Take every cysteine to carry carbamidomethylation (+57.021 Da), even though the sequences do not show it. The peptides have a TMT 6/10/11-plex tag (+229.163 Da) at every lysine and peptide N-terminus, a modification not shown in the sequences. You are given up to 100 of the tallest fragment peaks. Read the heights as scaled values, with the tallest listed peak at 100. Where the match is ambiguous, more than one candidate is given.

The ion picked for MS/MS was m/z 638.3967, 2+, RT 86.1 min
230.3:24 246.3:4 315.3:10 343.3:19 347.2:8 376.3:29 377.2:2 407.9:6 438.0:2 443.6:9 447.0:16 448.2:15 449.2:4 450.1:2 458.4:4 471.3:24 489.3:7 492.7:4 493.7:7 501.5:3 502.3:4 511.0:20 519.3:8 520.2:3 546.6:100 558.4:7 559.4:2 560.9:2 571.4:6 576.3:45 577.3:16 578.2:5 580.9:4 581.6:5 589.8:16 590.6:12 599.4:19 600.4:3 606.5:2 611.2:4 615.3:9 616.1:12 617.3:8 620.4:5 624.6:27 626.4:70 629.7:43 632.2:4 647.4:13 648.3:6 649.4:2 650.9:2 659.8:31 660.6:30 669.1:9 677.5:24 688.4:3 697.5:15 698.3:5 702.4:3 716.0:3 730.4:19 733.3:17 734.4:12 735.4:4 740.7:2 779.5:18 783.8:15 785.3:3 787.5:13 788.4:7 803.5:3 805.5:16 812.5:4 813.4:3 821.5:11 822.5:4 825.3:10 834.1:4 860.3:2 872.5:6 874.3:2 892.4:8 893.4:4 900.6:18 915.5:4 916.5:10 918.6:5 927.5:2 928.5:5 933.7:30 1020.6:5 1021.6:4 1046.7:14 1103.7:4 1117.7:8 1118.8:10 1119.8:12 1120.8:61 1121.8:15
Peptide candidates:
1. LQQMGIK (99%)
Mods: only the fixed ones | Molecular formula: C51[13C]8H104N12[15N]2O14S | Matched intensity: 33% | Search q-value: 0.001 | Protein: Vesicle-fusing ATPase (PAPYR_7015, A0ABQ8UGM4) | Organism: Paratrimastix pyriformis | Neutral mass: 1274.779 Da | Order taken from the database: none
Fragment assignments: 315.3 -> a1; 343.3 -> b1; 376.3 -> y1; 377.2 -> y1 13C; 471.3 -> b2; 489.3 -> y2; 546.6 -> y3; 571.4 -> a3; 599.4 -> b3; 600.4 -> b3 13C; 629.7 -> prec-H2O 2+; 677.5 -> y4; 730.4 -> b4; 787.5 -> b5; 805.5 -> y5; 872.5 -> a6; 900.6 -> b6; 916.5 -> y6-NH3; 933.7 -> y6

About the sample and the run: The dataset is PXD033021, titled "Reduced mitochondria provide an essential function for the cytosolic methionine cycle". The sample originates from Paratrimastix pyriformis. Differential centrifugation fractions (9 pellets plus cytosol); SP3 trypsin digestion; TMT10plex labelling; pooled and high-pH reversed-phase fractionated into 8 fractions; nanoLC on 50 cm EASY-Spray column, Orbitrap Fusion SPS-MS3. Conditions of this sample: material: cells; tmt channels: differential centrifugation subcellular fractions (LOPIT). The protein sample was treated with trypsin for digestion. The spectra come from Orbitrap Fusion, and fragmentation was by CID. MS2 resolution: low (0.5 m/z tolerance).